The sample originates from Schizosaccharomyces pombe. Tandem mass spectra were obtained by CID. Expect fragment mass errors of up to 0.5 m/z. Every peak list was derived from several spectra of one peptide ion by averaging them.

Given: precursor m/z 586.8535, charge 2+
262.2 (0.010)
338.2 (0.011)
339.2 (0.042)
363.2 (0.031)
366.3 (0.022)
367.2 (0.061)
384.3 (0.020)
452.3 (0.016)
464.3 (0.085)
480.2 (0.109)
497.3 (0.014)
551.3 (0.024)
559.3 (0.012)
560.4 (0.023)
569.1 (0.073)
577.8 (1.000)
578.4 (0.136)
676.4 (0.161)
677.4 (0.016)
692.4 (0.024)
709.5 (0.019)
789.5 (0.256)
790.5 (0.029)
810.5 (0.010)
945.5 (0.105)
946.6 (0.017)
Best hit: QVGVIVLTTSR
Certainty: confident
Modifications: none
Share of listed intensity explained: 89%
Cleavages seen: 6 of 10
Residues the ladder does not order: Q1-V2, G3-V4, V6-L7, S10-R11
Annotation: parent-H2O 2+ = 577.8, y7 = 789.5, y6 = 676.4, b5-NH3 = 480.2, y9 = 945.5, y4 = 464.3, b4-NH3 = 367.2, y6 2+ = 339.2, y3 = 363.2, y7 M+1 = 790.5, b7-NH3 = 692.4, y5-NH3 = 560.4, b4-H2O = 366.3, b4 = 384.3, b7 = 709.5, y9 M+1 = 946.6, y6 M+1 = 677.4, b5 = 497.3, y5-H2O = 559.3, y2 = 262.2, b8 = 810.5